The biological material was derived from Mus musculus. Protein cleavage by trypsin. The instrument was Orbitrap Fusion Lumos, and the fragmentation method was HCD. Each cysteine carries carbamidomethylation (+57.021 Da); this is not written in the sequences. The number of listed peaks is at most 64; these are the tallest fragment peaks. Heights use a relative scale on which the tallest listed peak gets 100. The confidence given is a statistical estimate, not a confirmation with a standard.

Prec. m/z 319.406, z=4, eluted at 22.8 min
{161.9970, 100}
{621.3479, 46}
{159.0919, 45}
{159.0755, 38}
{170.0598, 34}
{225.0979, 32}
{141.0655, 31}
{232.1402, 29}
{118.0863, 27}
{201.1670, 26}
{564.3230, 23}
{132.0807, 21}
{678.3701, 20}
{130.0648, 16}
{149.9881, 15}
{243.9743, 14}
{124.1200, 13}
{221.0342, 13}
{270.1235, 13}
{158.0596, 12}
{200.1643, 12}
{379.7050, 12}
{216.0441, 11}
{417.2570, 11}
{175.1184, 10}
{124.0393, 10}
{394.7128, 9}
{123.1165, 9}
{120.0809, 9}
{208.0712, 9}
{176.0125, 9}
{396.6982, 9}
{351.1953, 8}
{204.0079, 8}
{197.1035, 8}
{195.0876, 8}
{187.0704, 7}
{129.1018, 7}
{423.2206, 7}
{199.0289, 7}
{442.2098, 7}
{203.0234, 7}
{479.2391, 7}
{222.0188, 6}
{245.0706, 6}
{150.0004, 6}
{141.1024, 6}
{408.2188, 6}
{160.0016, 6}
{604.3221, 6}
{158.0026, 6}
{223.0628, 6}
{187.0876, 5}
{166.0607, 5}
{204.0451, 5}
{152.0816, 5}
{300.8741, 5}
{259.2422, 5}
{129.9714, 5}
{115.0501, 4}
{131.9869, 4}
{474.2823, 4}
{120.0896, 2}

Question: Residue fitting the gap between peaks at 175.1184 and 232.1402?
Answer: The interval measures 57.0218 and matches glycine (G), residue mass 57.0215.

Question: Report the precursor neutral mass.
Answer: M = (m/z − 1.00728) × 4 = 1273.595 Da.

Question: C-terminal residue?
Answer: R (arginine).

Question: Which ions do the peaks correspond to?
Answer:
y1	175.1184
y2	232.1402
y3	474.2823
y4	621.3479
y5	678.3701
y6^2+	408.2188
b2	187.0704
y4-NH3	604.3221
a2	159.0755
immonium F	120.0809
immonium W	159.0919

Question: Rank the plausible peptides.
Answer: GEWSHGFK[GG]GR
Confidence in the match: almost certain, 99%
Runners-up: nothing close